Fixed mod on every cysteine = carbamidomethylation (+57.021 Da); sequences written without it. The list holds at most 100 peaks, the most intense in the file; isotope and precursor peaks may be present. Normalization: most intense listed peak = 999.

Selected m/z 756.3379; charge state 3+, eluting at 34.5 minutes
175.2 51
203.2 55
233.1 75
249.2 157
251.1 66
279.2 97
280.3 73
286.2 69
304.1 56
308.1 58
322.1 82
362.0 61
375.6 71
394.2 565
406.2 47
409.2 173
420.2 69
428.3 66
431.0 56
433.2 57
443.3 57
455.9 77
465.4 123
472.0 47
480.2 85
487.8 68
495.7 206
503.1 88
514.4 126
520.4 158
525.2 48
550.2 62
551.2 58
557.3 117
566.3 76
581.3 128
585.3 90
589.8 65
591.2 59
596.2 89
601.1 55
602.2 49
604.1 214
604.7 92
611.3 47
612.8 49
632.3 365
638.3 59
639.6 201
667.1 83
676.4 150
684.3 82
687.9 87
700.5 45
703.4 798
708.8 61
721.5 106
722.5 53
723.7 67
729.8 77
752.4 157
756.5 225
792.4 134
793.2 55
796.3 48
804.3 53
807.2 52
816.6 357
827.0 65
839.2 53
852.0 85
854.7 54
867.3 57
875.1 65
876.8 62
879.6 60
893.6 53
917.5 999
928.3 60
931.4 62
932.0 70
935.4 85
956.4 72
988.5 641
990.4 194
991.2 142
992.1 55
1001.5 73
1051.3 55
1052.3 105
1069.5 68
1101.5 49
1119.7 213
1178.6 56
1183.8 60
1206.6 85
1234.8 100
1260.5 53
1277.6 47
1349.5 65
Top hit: (-17.03)-QHCFQNGTLHAPPLYNHYS (0.99)
Mods: cyclisation to pyroglutamate on the N-terminus
Formula: C102H139N29O29S
Monoisotopic mass: 2266.0014 Da
Mass error: -4.2 ppm
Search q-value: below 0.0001
Protein match: AMMECR1-like protein (AMMECR1L, Q6DCA0)
Protein positions: 292-310
Protein's organism: Homo sapiens
Peak annotations: b2 249.2; y3 406.2; b3 409.2; y4 520.4; b10^2+ 604.1; b11^2+ 639.6; b5 684.3; b12^2+ 687.9; b18^3+ 721.5; y14^2+ 792.4; y6 796.3; y7 893.6; b8 956.4; y8 990.4; y8 M+1 991.2; b9 1069.5; b10 1206.6; b11 1277.6

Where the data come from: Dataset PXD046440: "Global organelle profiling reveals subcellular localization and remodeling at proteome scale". Species listed for the study: Homo sapiens and Human coronavirus OC43. Proteolysis: trypsin. Which instrument and fragmentation? Orbitrap Fusion Lumos and HCD. Fragment m/z values are accurate only to about 0.5.